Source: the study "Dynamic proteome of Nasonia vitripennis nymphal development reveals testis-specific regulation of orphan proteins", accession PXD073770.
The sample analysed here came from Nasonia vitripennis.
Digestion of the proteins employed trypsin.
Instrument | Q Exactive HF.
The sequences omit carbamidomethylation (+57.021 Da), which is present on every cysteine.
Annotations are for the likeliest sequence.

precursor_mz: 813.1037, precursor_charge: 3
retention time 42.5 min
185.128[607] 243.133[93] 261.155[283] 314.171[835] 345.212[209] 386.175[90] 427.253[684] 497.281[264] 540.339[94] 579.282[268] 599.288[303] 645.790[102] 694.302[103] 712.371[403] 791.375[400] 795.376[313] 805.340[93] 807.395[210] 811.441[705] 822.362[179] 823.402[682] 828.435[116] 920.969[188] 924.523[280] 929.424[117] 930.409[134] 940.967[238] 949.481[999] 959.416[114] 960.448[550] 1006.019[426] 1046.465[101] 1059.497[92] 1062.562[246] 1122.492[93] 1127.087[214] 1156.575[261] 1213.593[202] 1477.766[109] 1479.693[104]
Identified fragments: b2+ 185.128, internal IE 243.133, y2+ 261.155, b3+ 314.171, b4+ 427.253, y4+ 497.281, b5+ 540.339, y7+ 823.402, y15++ 828.435, y17++ 920.969, y18-NH3++ 940.967, y18++ 949.481, y19++ 1006.019, y20++ 1062.562, y21++ 1127.087, y10+ 1156.575
Plausible peptides:
#1 AIELLGGQLGSKNPVHPNDHVNK (confidence 0.99)
Modified residues: none
Molecular formula: C106H173N33O33
Calculated monoisotopic mass: 2436.2874 Da
Precursor error: +0.8 ppm
Explained intensity: 54%
Cleavages seen: 10 of 22
Neutral mass: 2436.289 Da
Probable co-eluting peptide: RNDNVLVLCETYHQDM(+15.99)SPTK [z=3] - y3+ 345.212, b3+ 386.175, y5+ 579.282, b5+ 599.288, y6+ 694.302, b6+ 712.371, b7+ 811.441, y7+ 822.362, b8+ 924.523, y8+ 959.416, b10+ 1213.593